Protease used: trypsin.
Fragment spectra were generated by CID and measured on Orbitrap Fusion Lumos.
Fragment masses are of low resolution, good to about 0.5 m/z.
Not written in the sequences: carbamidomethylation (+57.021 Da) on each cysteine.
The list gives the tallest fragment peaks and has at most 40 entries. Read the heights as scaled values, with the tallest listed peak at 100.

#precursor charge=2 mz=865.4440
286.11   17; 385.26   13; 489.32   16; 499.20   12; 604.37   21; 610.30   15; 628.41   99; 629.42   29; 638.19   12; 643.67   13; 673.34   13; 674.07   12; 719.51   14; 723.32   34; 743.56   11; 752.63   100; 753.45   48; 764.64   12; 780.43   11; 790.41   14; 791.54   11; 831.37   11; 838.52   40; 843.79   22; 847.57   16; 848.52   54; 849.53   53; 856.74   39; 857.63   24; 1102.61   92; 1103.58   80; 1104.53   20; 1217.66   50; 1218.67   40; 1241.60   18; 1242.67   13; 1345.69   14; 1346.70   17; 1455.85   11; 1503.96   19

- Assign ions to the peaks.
  y4 at 489.32, y5 at 604.37, y6 at 790.41, y9 at 1102.61, y10 at 1217.66, y11 at 1345.69, y11 2+ at 673.34, y12 2+ at 723.32, y13 2+ at 780.43, b3 at 286.11, b4 at 385.26, b6 at 628.41, b11 at 1241.60, b13 at 1455.85, b6-H2O at 610.30, parent-H2O 2+ at 856.74, b6 M+1 at 629.42, y9 M+1 at 1103.58, y10 M+1 at 1218.67, b11 M+1 at 1242.67

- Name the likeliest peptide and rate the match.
  GLDVKDPSQWDTIQK
ID confidence: 99%

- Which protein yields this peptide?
  Surface-anchored fimbrial subunit (H641_05828, U1EXK3), residues 84 to 98 (other genes whose proteins hold it: 1).

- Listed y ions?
  y4, y5, y6, y9, y10, y11, y12 and y13.